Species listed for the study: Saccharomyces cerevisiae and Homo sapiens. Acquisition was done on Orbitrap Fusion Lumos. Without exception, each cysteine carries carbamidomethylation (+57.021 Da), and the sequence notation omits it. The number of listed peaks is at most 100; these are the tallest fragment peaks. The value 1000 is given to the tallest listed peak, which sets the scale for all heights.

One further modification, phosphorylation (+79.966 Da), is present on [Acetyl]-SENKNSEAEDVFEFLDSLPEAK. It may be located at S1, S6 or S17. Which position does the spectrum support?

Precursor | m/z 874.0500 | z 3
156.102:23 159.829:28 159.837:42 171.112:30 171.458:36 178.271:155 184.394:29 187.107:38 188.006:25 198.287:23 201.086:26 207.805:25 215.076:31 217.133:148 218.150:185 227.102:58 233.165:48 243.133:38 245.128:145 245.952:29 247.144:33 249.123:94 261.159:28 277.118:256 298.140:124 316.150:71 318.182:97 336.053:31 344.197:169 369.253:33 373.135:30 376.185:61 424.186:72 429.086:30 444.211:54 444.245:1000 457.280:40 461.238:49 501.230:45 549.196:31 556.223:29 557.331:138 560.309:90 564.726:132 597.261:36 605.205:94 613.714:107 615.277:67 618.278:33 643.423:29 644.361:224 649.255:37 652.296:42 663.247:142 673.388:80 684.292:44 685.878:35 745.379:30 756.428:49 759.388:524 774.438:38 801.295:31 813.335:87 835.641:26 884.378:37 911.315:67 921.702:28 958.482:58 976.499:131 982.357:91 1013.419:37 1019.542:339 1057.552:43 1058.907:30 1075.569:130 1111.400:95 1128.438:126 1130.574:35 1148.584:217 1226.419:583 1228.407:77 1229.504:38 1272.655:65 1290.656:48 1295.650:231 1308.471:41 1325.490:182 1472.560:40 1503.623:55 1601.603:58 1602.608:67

[Acetyl]-SENKNS[Phospho]EAEDVFEFLDSLPEAK, modified at S6. Fits S6, not S1: b3 at 373.135, b4 at 501.230 and b5 at 615.277. Checked against y7 at 759.388, y9 at 1019.542 and b10 at 1226.419: S6 fits, no fit for S17.

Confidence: confident, 98%
Fragment ions: y4 (444.25) | b10 (1226.42) | y7 (759.39) | y9 (1019.54) | internal FE (277.12) | y11 (1295.65) | y6 (644.36) | y10 (1148.58) | y2 (218.15) | b11 (1325.49) | b11^2+ (663.25) | y5 (557.33) | b10-H3PO4^2+ (564.73) | b10-H3PO4 (1128.44) | internal PEA (298.14) | b10^2+ (613.71) | b9 (1111.40) | b10-NH3^2+ (605.21) | internal FE-CO (249.12) | b8 (982.36) | b7-H3PO4 (813.34) | internal FEF (424.19) | internal LDS (316.15) | b13 13C (1602.61) | b5 (615.28) | b7 (911.32) | internal VFE (376.19) | b13 (1601.60) | internal PE (227.10) | b13-H3PO4 (1503.62) | internal FL-CO (233.17) | b4 (501.23) | b6-H3PO4 (684.29) | b11-NH3 (1308.47) | b12 (1472.56) | b9-H3PO4 (1013.42) | b8-H3PO4 (884.38) | b5-H2O (597.26) | y10-H2O (1130.57) | internal VF (247.14) | b3 (373.14) | internal FL (261.16) | internal EA (201.09)